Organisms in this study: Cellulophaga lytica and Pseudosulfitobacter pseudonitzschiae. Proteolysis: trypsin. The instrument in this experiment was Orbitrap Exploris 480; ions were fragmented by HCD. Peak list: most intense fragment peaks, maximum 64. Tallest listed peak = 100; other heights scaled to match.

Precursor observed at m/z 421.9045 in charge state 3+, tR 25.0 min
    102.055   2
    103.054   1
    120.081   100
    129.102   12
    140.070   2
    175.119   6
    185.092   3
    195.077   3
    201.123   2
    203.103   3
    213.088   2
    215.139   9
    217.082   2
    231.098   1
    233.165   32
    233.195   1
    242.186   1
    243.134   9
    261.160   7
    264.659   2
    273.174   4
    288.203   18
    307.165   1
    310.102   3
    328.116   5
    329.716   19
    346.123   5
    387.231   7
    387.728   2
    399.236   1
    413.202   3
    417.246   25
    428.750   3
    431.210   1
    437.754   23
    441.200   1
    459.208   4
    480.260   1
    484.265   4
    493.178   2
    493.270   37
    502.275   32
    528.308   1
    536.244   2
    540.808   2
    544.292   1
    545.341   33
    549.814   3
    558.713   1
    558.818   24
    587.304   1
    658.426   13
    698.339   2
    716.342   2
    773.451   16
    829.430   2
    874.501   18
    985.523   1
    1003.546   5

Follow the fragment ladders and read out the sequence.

Since the precursor at m/z 421.9045 has charge 3+, its neutral mass is 1262.692 Da.

y series, C-terminal residue first, counted from water plus a proton (19.018):
y1 175.119: +156.101 = R
y2 288.203: +113.084 = L/I
y3 417.246: +129.043 = E
y4 545.341: +128.095 = K
y5 658.426: +113.085 = L/I
y6 773.451: +115.025 = D
y7 874.501: +101.050 = T
y8 1003.546: +129.045 = E
Gap between the last y ion and the whole peptide (MH+): 260.15 = tentatively F + L/I, order unknown

That gives <gap 260.15>ETDLKELR; these steps do not settle the rest. Read L as L or I.

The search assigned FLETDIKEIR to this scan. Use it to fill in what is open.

Gap 260.15 -> FL (260.152)
Total: 1262.687 Da calculated, 1262.692 Da from the precursor.

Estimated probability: 99%
Identified fragments: [(102.055, "immonium E"), (120.081, "immonium F"), (175.119, "y1"), (203.103, "int(ET-CO)"), (213.088, "int(ET-H2O)"), (215.139, "int(LE-CO)"), (217.082, "int(TD)"), (231.098, "int(ET)"), (233.165, "a2"), (242.186, "int(IK)"), (243.134, "int(LE)"), (261.160, "b2"), (264.659, "y4-NH3++"), (273.174, "y4++"), (288.203, "y2"), (328.116, "int(ETD-H2O)"), (329.716, "y5++"), (346.123, "int(ETD)"), (387.231, "y6++"), (399.236, "y3-H2O"), (417.246, "y3"), (428.750, "y7-H2O++"), (437.754, "y7++"), (459.208, "int(LETD)"), (493.270, "y8-H2O++"), (502.275, "y8++"), (545.341, "y4"), (549.814, "y9-H2O++"), (558.818, "y9++"), (658.426, "y5"), (773.451, "y6"), (874.501, "y7"), (1003.546, "y8")]